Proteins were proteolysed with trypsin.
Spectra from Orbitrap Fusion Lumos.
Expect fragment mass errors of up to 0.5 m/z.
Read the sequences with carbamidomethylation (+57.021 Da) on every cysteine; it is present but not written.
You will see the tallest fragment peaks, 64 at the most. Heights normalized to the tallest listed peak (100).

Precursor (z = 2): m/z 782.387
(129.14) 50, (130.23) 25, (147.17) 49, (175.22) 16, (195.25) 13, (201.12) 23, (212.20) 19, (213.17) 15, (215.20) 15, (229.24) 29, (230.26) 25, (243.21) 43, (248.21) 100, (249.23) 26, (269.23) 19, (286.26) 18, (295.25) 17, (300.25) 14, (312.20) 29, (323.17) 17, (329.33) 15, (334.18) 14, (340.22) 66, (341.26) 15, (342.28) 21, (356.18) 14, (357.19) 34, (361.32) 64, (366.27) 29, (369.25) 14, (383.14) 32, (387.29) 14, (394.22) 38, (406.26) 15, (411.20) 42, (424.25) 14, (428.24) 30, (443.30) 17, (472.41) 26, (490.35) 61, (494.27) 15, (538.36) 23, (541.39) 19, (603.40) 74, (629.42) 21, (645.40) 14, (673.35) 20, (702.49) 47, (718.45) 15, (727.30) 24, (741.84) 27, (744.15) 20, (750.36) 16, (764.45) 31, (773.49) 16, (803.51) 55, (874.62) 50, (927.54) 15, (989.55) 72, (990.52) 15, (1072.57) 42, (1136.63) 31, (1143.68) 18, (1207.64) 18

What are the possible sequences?
AGNNAM[+15.9949]DATVLEITK (high, 99%)

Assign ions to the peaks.
y2 = 248.21, y5 = 603.40, y9 = 989.55, b4-NH3 = 340.22, y3 = 361.32, y4 = 490.35, y7 = 803.51, b2 = 129.14, y8 = 874.62, y1 = 147.17, y6 = 702.49, b3 = 243.21, b5-NH3 = 411.20, b4 = 357.19, y10 = 1136.63, b5 = 428.24, b7-NH3 = 673.35, y11 = 1207.64, precursor-H2O++ = 773.49, a3 = 215.20, y13++ = 718.45, y9 13C = 990.52

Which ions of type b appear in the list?
b2, b3, b4 and b5.

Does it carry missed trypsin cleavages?
No site was missed.

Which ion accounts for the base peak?
For m/z 248.21, the assignment is y2: the last 2 residues (TK), charge 1+.

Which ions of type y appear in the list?
y1, y2, y3, y4, y5, y6, y7, y8, y9, y10, y11 and y13.